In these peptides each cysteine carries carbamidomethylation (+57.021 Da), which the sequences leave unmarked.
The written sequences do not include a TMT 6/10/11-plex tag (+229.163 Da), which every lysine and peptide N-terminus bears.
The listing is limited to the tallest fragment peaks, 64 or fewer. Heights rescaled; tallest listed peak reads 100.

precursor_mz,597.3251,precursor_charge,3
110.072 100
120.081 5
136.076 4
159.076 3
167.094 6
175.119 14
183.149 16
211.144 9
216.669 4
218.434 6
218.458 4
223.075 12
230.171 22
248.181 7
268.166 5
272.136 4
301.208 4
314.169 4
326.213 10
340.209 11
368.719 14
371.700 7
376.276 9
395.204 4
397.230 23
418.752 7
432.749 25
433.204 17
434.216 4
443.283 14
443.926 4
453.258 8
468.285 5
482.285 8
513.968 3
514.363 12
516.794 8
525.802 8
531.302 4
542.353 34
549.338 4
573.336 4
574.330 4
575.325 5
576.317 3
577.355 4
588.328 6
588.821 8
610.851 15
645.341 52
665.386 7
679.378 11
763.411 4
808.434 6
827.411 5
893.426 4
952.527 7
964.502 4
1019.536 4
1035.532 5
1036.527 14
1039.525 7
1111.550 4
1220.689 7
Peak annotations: {"223.08": "y2", "433.20": "y4", "827.41": "y8", "1111.55": "y12", "443.28": "b2", "542.35": "b3", "340.21": "b4^2+", "368.72": "b5^2+", "397.23": "b6^2+", "432.75": "b7^2+", "482.29": "b8^2+", "525.80": "b9^2+", "1220.69": "b11", "610.85": "b11^2+", "679.38": "b12^2+", "159.08": "y2-CH4SO", "763.41": "y8-CH4SO", "1036.53": "y11-H2O", "516.79": "b9-H2O^2+", "573.34": "b10-H2O^2+", "514.36": "a3", "183.15": "int(PI-CO)", "211.14": "int(PI)", "268.17": "int(PIG)", "395.20": "int(SLGH)", "110.07": "immonium H", "230.17": "whole tag"}
ID: VNVHGGAVSLGHPIGM[Oxidation], probability 95%; alternatively VNVHGGAVSLGHP[Oxidation]IGM, probability 5%
These differ only in where the modification sits.
PTMs: oxidation on M16 | Elemental formula: C75[13C]4H129N22[15N]O22S | Calculated mass: 1788.9508 Da | Precursor mass error: +1.5 ppm | Cleavages seen: 11 of 15 | Species: Rattus norvegicus | Termini: one end was not made by the enzyme | Order taken from the database: V1-N2, L10-G11, P13-I14, G15-M16

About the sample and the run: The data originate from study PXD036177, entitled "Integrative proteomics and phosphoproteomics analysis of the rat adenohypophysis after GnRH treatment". Species sampled: Rattus norvegicus. Experimental condition: material: adenohypophysis; multiplexed conditions: negative control and GnRH (gonadorelin) treated. Protein cleavage by trypsin. These are HCD spectra acquired on Q Exactive HF.